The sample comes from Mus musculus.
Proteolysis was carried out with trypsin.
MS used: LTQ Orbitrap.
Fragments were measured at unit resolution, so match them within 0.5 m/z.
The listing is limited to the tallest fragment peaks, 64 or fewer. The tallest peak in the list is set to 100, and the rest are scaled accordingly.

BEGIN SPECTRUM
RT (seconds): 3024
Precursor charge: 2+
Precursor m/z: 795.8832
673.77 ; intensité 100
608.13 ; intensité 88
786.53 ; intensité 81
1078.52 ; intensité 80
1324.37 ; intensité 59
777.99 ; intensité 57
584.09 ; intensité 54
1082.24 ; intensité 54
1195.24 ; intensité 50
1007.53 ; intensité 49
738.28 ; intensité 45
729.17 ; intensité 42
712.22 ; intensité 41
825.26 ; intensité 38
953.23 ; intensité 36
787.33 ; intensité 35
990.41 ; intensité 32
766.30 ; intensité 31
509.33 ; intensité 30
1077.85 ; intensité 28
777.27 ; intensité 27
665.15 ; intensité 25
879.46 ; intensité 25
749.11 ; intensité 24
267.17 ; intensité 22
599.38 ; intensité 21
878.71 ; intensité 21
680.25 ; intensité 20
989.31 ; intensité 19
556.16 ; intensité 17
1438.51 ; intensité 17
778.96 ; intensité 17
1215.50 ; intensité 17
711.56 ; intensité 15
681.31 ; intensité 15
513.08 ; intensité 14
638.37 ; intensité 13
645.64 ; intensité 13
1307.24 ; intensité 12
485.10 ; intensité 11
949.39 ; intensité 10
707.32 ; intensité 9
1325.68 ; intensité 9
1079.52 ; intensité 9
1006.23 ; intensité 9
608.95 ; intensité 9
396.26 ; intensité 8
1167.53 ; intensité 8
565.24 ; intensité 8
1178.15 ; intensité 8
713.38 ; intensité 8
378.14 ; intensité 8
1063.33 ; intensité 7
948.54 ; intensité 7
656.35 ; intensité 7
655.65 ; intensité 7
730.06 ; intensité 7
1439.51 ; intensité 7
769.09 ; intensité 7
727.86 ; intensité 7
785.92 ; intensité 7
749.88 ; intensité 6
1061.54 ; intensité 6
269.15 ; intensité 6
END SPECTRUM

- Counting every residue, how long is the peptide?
  The peptide has 13 residues.

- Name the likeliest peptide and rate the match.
  DEMHAQLQELENK(+6.02)
Estimated confidence: 99%

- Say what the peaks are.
  673.77 [y11++], 608.13 [y10++], 786.53 [parent-H2O++], 1078.52 [y9], 1324.37 [b11], 584.09 [b5], 1082.24 [b9], 1195.24 [b10], 1007.53 [y8], 738.28 [y12++], 712.22 [b6], 825.26 [b7], 953.23 [b8], 766.30 [y6], 509.33 [y4], 879.46 [y7], 267.17 [y2], 599.38 [y10-H2O++], 556.16 [a5], 1438.51 [b12], 1215.50 [y10], 513.08 [b4], 638.37 [y5], 485.10 [a4], 1079.52 [y9 13C], 396.26 [y3], 1167.53 [a10], 713.38 [b6 13C], 378.14 [y3-H2O], 1439.51 [b12 13C], 1061.54 [y9-NH3]

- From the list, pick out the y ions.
  y2, y3, y4, y5, y6, y7, y8, y9, y10, y11 and y12.

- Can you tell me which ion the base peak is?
  m/z 673.77: y11++, the last 11 residues (MHAQLQELENK), charge 2+.